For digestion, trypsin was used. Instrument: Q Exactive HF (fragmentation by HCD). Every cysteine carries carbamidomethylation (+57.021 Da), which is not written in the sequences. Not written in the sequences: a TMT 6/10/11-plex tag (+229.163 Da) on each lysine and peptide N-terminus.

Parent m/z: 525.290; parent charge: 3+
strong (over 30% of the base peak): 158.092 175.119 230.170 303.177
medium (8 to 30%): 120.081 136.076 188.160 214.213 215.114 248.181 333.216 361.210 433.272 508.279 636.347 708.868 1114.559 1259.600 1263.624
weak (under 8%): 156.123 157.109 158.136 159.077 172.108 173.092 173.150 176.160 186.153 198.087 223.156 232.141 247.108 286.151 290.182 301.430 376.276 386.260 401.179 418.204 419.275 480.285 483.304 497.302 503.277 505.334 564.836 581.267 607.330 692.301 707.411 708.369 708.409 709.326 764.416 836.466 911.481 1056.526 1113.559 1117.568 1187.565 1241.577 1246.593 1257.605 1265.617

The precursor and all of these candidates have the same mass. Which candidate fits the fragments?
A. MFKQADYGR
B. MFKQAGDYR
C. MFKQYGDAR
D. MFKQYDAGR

Answer: D
Matching b and y ions: 9 for A, 8 for B, 9 for C and 12 for D.

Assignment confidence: confident, 99%
What each peak is: 175.119 = y1, 232.141 = y2, 303.177 = y3, 418.204 = y4, 581.267 = y5, 709.326 = y6, 607.330 = y8++, 361.210 = b1, 508.279 = b2, 433.272 = b3++, 497.302 = b4++, 636.347 = b6++, 157.109 = y1-H2O, 158.092 = y1-NH3, 215.114 = y2-NH3, 286.151 = y3-NH3, 401.179 = y4-NH3, 692.301 = y6-NH3, 333.216 = a1, 480.285 = a2, 505.334 = internal FK, 764.416 = internal KQYD, 120.081 = imm(F), 136.076 = imm(Y), 230.170 = tag ion